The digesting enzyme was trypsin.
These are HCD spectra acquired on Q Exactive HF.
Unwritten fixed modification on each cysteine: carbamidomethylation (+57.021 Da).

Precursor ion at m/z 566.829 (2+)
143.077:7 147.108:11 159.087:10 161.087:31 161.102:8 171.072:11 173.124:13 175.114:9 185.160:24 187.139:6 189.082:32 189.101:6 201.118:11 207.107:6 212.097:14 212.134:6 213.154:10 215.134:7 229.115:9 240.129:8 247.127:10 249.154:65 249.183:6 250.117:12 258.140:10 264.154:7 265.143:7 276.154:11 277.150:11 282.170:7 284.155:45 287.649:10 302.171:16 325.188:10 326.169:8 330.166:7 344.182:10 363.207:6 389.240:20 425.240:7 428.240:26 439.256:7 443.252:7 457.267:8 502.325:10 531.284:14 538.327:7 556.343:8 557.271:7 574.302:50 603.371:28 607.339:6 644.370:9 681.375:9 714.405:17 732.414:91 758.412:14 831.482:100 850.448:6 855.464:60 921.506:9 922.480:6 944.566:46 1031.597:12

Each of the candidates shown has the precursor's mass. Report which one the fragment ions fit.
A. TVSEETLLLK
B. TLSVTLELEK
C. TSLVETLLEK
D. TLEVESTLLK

Answer: C

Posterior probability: 99%
Peaks accounted for: 276.154 is y2, 302.171 is b3, 326.169 is internal-ETL-H2O, 330.166 is internal-VET, 344.182 is internal-ETL, 389.240 is y3, 443.252 is internal-LVET, 457.267 is internal-ETLL, 502.325 is y4, 603.371 is y5, 714.405 is y6-H2O, 732.414 is y6, 831.482 is y7, 944.566 is y8, 1031.597 is y9